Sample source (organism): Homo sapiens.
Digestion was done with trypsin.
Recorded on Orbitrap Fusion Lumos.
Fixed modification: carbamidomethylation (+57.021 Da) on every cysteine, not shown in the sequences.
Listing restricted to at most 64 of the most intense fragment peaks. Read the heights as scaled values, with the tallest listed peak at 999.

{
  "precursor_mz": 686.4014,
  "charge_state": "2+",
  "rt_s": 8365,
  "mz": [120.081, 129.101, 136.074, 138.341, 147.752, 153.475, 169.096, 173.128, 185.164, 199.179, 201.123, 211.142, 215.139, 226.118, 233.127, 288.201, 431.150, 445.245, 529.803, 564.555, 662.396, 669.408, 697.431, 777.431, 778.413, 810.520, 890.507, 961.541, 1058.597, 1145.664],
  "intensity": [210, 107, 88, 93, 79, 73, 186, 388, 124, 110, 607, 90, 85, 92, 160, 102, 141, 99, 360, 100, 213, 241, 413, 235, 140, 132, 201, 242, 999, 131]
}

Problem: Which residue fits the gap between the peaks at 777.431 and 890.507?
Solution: Subtraction gives 113.076, which matches the residue mass of leucine or isoleucine (L/I) (113.084).

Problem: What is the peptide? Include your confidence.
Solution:
- TVIPALDVFQLR [very strong, 99%]

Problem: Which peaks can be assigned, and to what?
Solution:
* 288.201 = y2
* 662.396 = y5
* 777.431 = y6
* 890.507 = y7
* 961.541 = y8
* 1058.597 = y9
* 529.803 = y9++
* 201.123 = b2
* 173.128 = a2
* 169.096 = int PA
* 211.142 = int IP
* 120.081 = imm. F

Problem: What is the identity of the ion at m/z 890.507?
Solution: The peak at m/z 890.507 is assigned to y7, which represents the last 7 residues (LDVFQLR), charge 1+.

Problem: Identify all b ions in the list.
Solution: b2.

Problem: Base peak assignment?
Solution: m/z 1058.597 represents y9, namely the last 9 residues (PALDVFQLR), charge 1+.